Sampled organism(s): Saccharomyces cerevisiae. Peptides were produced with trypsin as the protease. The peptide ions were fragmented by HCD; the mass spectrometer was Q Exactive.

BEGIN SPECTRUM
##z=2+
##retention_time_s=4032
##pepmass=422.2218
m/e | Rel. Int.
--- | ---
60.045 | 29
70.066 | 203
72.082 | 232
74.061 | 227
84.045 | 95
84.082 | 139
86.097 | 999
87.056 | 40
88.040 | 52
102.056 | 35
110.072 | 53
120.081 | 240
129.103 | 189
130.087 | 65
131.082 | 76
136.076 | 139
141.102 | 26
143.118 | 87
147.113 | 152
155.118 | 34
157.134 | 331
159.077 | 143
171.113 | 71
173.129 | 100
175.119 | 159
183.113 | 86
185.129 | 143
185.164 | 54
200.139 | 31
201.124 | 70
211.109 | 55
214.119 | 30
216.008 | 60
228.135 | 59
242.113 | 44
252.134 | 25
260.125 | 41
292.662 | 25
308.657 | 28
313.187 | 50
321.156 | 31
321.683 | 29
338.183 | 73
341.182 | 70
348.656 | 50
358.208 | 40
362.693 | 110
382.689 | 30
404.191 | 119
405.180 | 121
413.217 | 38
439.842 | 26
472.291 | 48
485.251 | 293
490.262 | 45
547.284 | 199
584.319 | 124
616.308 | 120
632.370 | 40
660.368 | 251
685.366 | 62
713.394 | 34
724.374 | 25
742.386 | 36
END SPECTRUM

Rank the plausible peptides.
TGTVFYR - secure, 99%

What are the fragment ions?
immonium V (72.082), a1 (74.061), immonium F (120.081), a2 (131.082), immonium Y (136.076), b2 (159.077), y1 (175.119), b3-H2O (242.113), b3 (260.125), y4 2+ (292.662), y2-NH3 (321.156), y2 (338.183), b4-H2O (341.182), y6-H2O 2+ (362.693), precursor-H2O 2+ (413.217), y3 (485.251), y4 (584.319), y5 (685.366), y6-H2O (724.374), y6 (742.386)

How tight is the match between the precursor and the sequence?
Theoretical m/z = 422.2216, thus error = +0.5 ppm.

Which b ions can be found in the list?
b2 and b3.